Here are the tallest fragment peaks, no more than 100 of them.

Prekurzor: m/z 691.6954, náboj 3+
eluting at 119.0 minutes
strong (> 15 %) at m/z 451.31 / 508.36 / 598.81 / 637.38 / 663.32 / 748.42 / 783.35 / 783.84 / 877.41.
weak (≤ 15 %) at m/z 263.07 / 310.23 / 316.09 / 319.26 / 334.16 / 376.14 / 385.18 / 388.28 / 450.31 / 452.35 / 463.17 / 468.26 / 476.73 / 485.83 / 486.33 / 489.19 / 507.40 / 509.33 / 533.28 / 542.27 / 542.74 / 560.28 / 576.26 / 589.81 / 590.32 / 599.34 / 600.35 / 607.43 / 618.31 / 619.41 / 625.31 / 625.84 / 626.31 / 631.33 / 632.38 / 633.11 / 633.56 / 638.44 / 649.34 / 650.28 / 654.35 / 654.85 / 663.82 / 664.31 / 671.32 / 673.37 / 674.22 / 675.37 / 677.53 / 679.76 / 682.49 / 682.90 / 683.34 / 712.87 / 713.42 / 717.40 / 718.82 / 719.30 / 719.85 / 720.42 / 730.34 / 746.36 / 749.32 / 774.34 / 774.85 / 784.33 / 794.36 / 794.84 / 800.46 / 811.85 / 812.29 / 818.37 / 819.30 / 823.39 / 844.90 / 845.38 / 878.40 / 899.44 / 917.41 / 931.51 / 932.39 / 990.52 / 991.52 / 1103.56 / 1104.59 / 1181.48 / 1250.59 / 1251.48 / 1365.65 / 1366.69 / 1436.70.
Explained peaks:
ion	m/z
b4+	385.18
y1+	451.31
y1+ M+1	452.35
b5-H2O+	468.26
b5+	486.33
y2+	508.36
y2+ M+1	509.33
y7++	542.27
y8++	598.81
b11++	625.84
b6-H2O+	631.33
b6-H2O+ M+1	632.38
y3+	637.38
y3+ M+1	638.44
b6+	649.34
b6+ M+1	650.28
y9++	663.32
y10++	712.87
b13++	718.82
b7-H2O+	730.34
b7+	748.42
b7+ M+1	749.32
b14++	783.35
b15++	811.85
y5+	823.39
y12++	844.90
b8+	877.41
b8+ M+1	878.40
b9+	990.52
b9+ M+1	991.52
b10+	1103.56
b10+ M+1	1104.59
b11+	1250.59
b11+ M+1	1251.48
b12+	1365.65
b12+ M+1	1366.69
b13+	1436.70
Suggested sequence: VGEVTYVELLM[Oxidation]DAEGK[TMTpro]
ID confidence: 99%
Molecular formula: C85[13C]7H150N18[15N]2O31S | Monoisotopic mass: 2072.0672 Da | Error: -1.4 ppm | Explained intensity: 65% | Bond coverage: 12 of 15 | Measured neutral mass: 2072.064 Da

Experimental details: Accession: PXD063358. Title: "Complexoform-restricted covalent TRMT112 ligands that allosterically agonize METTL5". Sample origin: Homo sapiens. Experimental condition: strain: Ramos; material: cells; extract: streptavidin enrichment of probe-labelled proteins (protein-directed ABPP); method: TMT multiplex, MS3, Orbitrap; multiplexed conditions: DMSO or competitors FWG-1A, FWG-1B, FWG-2A, FWG-2B (50 µM, 3 h) followed by alkyne probes FWG-3A, FWG-3B, FWG-4A, FWG-4B (10 µM, 1 h); fraction: 05. Protease used: trypsin. Ion dissociation was performed by CID. Fragment masses are of low resolution, good to about 0.5 m/z.